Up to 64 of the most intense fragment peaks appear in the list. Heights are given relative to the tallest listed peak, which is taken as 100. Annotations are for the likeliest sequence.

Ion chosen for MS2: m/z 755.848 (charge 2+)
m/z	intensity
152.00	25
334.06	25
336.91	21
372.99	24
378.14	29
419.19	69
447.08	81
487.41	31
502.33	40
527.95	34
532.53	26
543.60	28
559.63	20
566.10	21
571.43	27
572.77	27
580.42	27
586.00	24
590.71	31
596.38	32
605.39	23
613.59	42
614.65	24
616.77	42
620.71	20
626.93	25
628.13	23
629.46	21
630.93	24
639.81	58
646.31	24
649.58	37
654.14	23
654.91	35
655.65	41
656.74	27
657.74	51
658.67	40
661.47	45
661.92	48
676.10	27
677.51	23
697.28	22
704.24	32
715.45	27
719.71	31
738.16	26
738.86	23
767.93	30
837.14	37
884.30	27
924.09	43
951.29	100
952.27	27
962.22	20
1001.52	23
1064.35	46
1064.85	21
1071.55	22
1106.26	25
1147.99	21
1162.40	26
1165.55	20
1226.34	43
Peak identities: 502.33 y4 | 837.14 y7 +SM(ox)T | 419.19 y7^2 | 951.29 y8 +N | 1064.35 y9 +I | 334.06 b3 +M(ox)EG | 447.08 b4 +I | 1106.26 b10 | 952.27 y8 iso1
ID: M(ox)EGIINSM(ox)TPTER (very strong)
Calculated mass: 1509.6803 Da
Intensity explained: 22%
Backbone bonds with an ion: 6 of 12
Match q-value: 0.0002
Protein match: Signal recognition particle protein (ffh, Q0K6Q5)
Protein positions: 385-397
Taxon: Cupriavidus necator
Stretches of unproven order: M1-G3, S7-T9, T11-R13

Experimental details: Source organism: Cupriavidus necator H16. Experimental condition: strain: H16 (ATCC 17699); material: cell pellet; medium: defined minimal medium DSM 55 modified. Digestion of the proteins employed trypsin. MS used: Orbitrap Fusion Lumos. Fragment m/z values are accurate only to about 0.5.